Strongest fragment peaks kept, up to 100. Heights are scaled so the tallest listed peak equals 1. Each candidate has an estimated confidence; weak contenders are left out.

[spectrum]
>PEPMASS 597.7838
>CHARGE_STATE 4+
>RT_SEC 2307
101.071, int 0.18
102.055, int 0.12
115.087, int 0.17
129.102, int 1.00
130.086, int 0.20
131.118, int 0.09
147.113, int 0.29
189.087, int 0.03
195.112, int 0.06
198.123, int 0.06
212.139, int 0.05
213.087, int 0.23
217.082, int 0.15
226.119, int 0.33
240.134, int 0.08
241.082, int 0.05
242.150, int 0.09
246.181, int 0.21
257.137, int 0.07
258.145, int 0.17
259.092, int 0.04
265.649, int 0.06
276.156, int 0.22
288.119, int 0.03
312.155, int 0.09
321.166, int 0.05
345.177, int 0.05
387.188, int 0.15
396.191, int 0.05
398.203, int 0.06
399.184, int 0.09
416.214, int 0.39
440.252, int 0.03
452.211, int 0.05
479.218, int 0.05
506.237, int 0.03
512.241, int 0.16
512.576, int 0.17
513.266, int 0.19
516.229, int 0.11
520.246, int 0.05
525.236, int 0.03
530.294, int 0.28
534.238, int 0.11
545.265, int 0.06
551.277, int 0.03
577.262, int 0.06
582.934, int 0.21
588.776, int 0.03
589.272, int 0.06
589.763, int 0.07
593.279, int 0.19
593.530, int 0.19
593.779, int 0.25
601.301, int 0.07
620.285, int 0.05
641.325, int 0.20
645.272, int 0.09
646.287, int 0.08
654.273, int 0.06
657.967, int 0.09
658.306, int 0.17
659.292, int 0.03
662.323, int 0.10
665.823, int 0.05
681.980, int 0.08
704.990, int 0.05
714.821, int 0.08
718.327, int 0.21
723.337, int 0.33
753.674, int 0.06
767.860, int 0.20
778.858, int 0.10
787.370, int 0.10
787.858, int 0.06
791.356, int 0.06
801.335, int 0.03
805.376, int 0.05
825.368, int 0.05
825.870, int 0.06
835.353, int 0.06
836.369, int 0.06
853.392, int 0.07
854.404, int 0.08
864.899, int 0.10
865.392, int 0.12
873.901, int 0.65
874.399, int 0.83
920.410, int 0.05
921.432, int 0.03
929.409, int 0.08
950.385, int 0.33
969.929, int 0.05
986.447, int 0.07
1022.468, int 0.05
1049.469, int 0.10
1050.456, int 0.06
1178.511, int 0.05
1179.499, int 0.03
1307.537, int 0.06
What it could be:
* KTDAPQPDVKEEEEEKEEEK picked at isotope +1 | 0.90
PTMs: none
Chemical formula: C99H159N25O43
Share of listed intensity explained: 75%
Cleavages seen: 17 of 19
Source protein: Calnexin (CANX, P27824)
Location: 516-535
Taxon: Homo sapiens
Observed mass: 2387.106 Da (M+1 peak)
Residues whose order the peaks leave open: T2-D3
Fragment matches: y1 at 147.113, y2 at 276.156, y4 at 534.238, y5 at 662.323, y6++ at 396.191, y7 at 920.410, y8 at 1049.469, y8++ at 525.236, y9 at 1178.511, y9++ at 589.763, y10 at 1307.537, y10++ at 654.273, y11++ at 718.327, y11+++ at 479.218, y12++ at 767.860, y12+++ at 512.241, y13++ at 825.368, y14++ at 873.901, y14+++ at 582.934, y16++ at 986.447, y16+++ at 657.967, y19+++ at 753.674, b3 at 345.177, b4 at 416.214, b5 at 513.266, b5++ at 257.137, b6 at 641.325, b6++ at 321.166, b8 at 853.392, y1-H2O at 129.102, y1-NH3 at 130.086, y2-H2O at 258.145, y3-H2O at 387.188, y4-H2O at 516.229, y10-H2O++ at 645.272, y14-H2O++ at 864.899, y14-NH3++ at 865.392, y15-NH3++ at 929.409, b2-H2O at 212.139, b4-H2O at 398.203, b4-NH3 at 399.184, b8-NH3 at 836.369, b15-H2O++ at 854.404, p-NH3++++ at 593.279, internal TD-CO at 189.087, internal PQ-CO at 198.123, internal PD at 213.087, internal TD at 217.082, internal PQ at 226.119, internal EE-H2O at 241.082, internal EE at 259.092, internal TDA at 288.119, internal PDV at 312.155, internal PDVK at 440.252, immonium Q at 101.071, immonium E at 102.055, y12+++ isotope at 512.576, p-NH3++++ isotope at 593.530, p-NH3++++ 2nd isotope at 593.779, y16+++ isotope at 658.306, y13++ isotope at 825.870, y14++ isotope at 874.399

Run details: The sample analysed here came from Homo sapiens. Recorded for this sample: material: cell line; strain: A2780. For digestion, trypsin was used. The peptide ions were fragmented by HCD.